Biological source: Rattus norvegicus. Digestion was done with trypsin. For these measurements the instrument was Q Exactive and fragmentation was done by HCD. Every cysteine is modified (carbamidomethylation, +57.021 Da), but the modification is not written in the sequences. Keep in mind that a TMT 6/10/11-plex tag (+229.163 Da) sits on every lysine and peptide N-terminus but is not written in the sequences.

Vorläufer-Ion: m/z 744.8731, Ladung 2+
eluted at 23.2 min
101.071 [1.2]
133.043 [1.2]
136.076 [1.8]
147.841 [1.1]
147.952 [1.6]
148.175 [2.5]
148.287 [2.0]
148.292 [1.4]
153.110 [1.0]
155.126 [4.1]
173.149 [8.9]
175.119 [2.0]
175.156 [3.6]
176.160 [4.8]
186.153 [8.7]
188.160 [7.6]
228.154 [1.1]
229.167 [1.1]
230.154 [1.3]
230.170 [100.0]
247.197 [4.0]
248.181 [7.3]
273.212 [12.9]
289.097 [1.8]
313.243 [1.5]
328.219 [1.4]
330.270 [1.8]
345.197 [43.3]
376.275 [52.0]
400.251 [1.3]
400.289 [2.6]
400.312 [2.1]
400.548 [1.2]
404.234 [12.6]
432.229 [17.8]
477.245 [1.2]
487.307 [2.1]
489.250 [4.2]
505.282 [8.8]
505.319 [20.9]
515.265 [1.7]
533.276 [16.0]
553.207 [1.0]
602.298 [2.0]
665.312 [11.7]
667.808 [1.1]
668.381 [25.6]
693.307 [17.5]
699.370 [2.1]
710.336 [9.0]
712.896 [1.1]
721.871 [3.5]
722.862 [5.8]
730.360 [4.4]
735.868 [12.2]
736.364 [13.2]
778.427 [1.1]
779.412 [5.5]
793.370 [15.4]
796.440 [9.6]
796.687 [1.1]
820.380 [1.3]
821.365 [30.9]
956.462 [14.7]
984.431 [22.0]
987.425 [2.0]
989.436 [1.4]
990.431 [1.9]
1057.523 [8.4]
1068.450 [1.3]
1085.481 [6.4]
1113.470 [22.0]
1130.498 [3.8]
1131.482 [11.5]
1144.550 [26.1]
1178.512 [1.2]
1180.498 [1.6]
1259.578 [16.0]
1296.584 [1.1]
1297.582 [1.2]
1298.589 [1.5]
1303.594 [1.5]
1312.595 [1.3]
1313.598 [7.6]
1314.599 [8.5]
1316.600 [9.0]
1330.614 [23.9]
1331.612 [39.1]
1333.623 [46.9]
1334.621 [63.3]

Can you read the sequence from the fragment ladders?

For precursor m/z 744.8731 and charge 2+: neutral mass 1487.732 Da.

y fragments, read from the C-terminus, starting with one water and one proton (19.018):
y1 376.275: +357.257 = K(+229.16)
y2 505.319: +129.044 = E
y3 668.381: +163.062 = Y
y4 796.440: +128.059 = Q
y5 956.462: +160.022 = C(+57.02)
y6 1057.523: +101.061 = T
y7 1144.550: +87.027 = S
From the last y ion up to MH+: 344.19 = D with the terminal +229.16

b ions in order from the N-terminus, measured from a proton (1.007):
b1 345.197: +344.190 = D with the terminal +229.16
b2 432.229: +87.032 = S
b3 533.276: +101.047 = T
b4 693.307: +160.031 = C(+57.02)
b5 821.365: +128.058 = Q
b6 984.431: +163.066 = Y
b7 1113.470: +129.039 = E
Subtracting water and the last b ion from MH+: 357.26 = K(+229.16)

Match = DSTCQYEK, mass (calc.) = 1487.733 Da.

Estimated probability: 99%
Identified fragments: tag ion (230.170), y1 (376.275), b1 (345.197), b5 (821.365), y7 (1144.550), y3 (668.381), b6 (984.431), b7 (1113.470), y2 (505.319), b2 (432.229), b4 (693.307), b3 (533.276), a5 (793.370), y5 (956.462), precursor-NH3++ (736.364), a2 (404.234), precursor-H2O++ (735.868), a4 (665.312), y4 (796.440), a3 (505.282), y6 (1057.523), a7 (1085.481), y4-NH3 (779.412), y2-H2O (487.307), internal CQ (289.097), immonium Y (136.076), b3-H2O (515.265), immonium C(cam) (133.043), immonium Q (101.071), y4-H2O (778.427), internal TCQY (553.207)